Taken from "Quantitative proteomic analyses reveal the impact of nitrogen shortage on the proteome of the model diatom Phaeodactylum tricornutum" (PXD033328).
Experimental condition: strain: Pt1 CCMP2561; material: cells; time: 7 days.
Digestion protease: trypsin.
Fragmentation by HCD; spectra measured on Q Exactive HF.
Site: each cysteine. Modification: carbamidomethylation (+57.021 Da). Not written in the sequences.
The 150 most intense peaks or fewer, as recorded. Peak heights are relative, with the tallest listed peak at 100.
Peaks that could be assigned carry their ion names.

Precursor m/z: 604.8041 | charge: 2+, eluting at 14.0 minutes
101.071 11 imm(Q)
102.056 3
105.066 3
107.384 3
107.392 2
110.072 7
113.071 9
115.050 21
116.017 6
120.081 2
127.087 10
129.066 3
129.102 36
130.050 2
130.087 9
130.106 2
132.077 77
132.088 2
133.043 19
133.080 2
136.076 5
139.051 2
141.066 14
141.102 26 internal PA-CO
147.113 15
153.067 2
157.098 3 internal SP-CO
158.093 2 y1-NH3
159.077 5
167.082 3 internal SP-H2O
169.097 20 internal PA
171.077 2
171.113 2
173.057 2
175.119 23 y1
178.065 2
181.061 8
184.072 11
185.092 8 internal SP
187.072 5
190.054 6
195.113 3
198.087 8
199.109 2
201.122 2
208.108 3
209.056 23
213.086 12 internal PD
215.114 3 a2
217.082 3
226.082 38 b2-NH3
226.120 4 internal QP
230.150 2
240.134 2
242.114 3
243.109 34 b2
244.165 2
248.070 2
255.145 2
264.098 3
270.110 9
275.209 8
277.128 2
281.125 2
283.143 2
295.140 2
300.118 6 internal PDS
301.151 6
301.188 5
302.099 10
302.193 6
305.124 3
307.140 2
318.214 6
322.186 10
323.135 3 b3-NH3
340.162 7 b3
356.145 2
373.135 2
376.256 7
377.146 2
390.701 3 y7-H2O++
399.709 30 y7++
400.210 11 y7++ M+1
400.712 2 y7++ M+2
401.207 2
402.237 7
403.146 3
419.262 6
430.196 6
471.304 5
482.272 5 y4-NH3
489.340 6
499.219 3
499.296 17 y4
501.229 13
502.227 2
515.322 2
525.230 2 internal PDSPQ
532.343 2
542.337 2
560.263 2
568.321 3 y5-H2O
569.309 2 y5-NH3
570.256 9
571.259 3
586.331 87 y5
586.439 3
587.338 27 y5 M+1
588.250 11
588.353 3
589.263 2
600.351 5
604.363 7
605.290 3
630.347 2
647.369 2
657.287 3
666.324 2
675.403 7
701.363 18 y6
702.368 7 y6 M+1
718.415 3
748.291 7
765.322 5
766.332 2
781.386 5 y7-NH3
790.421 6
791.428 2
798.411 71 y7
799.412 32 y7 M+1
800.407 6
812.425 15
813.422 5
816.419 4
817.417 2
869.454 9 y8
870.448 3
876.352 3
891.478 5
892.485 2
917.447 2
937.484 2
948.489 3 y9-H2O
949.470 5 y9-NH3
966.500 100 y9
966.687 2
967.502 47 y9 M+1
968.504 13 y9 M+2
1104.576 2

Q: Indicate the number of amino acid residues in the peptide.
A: It contains 11 residues.

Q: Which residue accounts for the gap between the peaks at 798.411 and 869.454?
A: Gap: 71.043 | Match: alanine (A) | Residue mass: 71.037

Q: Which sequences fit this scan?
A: NQPAPDSPQVR
Certainty: secure
Could also be: none found